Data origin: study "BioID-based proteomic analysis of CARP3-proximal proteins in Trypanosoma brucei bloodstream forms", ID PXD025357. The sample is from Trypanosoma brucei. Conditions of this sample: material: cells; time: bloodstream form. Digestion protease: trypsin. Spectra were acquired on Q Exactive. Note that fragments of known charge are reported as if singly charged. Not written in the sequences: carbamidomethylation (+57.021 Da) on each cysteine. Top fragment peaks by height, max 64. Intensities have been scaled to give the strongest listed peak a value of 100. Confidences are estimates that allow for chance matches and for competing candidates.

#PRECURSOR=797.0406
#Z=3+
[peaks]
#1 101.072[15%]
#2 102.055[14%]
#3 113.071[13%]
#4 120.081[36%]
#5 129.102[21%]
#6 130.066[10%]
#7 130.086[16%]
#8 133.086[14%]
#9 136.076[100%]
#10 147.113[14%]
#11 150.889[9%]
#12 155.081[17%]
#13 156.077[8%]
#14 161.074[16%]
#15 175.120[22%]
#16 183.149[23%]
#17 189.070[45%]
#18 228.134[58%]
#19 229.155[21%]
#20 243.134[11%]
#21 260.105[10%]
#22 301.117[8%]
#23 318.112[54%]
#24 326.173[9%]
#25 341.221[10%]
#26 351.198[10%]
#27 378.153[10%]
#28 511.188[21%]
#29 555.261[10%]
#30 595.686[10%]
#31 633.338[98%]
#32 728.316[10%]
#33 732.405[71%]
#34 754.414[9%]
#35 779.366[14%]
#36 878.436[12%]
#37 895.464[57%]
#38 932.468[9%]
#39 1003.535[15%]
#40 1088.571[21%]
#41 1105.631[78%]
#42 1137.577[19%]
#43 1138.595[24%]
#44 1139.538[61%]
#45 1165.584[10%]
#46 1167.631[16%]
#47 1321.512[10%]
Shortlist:
1) GMEVLFM[Oxidation]TDPIDEYVMQQVK [90%]
Elemental formula: C105H165N23O34S3
Calculated mass: 2388.1051 Da
Error: -2.2 ppm
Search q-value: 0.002
Protein: Heat shock protein 83 (HSP83, P12861)
Location: 490-509
Protein's organism: Trypanosoma brucei
Neutral mass: 2388.100 Da
Stretches of unproven order: G1-M2, V4-I11, D12-E13, M16-V19
Annotation: 101.07 imm. Q, 102.06 imm. E, 120.08 imm. F, 129.10 y1-18, 130.09 y1-17, 136.08 imm. Y, 147.11 y1, 161.07 a2, 189.07 b2, 228.13 internal QV, 229.16 y2-17, 260.11 internal MQ, 318.11 b3, 326.17 internal DPI, 511.19 internal FM[Oxidation]TD, 633.34 y5, 732.41 y6, 878.44 y7-17, 895.46 y7, 1139.54 y9